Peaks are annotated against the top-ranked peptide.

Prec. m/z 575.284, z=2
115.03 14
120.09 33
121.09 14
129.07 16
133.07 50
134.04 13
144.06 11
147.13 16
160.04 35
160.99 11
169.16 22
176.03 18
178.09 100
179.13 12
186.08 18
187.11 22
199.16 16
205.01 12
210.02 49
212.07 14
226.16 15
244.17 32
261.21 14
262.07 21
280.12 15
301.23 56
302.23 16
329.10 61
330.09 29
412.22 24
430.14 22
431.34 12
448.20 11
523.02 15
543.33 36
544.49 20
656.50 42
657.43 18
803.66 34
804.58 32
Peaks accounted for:
147.13,y1
244.17,y2
301.23,y3
430.14,y4
543.33,y5
656.50,y6
803.66,y7
187.11,b2
129.07,y1-H2O
226.16,y2-H2O
412.22,y4-H2O
169.16,b2-H2O
329.10,b3-H2O
120.09,imm. F
657.43,y6 M+1
Proposed peptides:
#1 EGC[Carbamidomethyl]FLLEGPK | 0.99
PTMs: carbamidomethylation on C3 | Molecular formula: C51H80N12O16S | Neutral mass: 1148.553 Da | Residues the ladder does not order: E1-G2

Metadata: Enzyme used for proteolysis: trypsin. MS2 fragmentation method: HCD. MS2 resolution: low (0.5 m/z tolerance).